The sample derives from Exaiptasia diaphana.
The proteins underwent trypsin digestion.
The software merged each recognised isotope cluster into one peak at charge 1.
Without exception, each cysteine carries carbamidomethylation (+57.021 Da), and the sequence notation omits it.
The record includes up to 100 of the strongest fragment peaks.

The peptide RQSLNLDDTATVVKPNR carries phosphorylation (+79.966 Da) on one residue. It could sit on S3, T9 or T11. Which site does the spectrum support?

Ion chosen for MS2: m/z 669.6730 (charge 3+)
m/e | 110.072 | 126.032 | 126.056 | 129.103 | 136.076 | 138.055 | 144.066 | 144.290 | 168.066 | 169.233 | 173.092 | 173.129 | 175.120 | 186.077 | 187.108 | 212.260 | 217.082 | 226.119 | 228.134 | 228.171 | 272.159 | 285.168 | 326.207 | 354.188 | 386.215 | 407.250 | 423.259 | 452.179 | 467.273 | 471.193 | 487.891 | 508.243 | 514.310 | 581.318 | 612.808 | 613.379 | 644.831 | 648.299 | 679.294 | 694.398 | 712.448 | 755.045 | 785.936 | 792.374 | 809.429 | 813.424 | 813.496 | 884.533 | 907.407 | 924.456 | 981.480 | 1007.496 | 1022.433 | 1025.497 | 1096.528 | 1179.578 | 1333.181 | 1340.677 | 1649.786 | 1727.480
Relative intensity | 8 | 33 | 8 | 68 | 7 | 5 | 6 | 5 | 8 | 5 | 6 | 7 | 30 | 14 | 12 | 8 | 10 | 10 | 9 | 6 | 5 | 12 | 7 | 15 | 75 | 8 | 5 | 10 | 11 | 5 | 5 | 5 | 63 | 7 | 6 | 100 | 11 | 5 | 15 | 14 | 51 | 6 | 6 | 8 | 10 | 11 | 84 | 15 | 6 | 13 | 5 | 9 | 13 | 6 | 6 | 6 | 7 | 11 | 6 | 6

The modification must be on S3, not on T9, to fit b5 at 679.294, b6 at 792.374 and b8 at 1022.433. The assignment to S3 agrees with b5 at 679.294, y7 at 813.496 and y8 at 884.533, while the assignment to T11 does not. Modification site S3, peptide RQS[+79.9663]LNLDDTATVVKPNR.

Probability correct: 99%
Explained peaks: 613.38 is y5, 813.50 is y7, 386.22 is y3, 514.31 is y4, 712.45 is y6, 175.12 is y1, 679.29 is b5, 884.53 is y8, 354.19 is b3-H3PO4, 694.40 is b6-H3PO4, 1022.43 is b8, 924.46 is b8-H3PO4, 285.17 is b2, 467.27 is b4-H3PO4, 217.08 is int(DT), 809.43 is b7-H3PO4, 228.13 is int(LN), 792.37 is b6, 407.25 is y7++, 581.32 is b5-H3PO4, 228.17 is int(VK), 907.41 is b7, 1025.50 is b9-H3PO4, 173.09 is int(TA), 272.16 is int(ATV)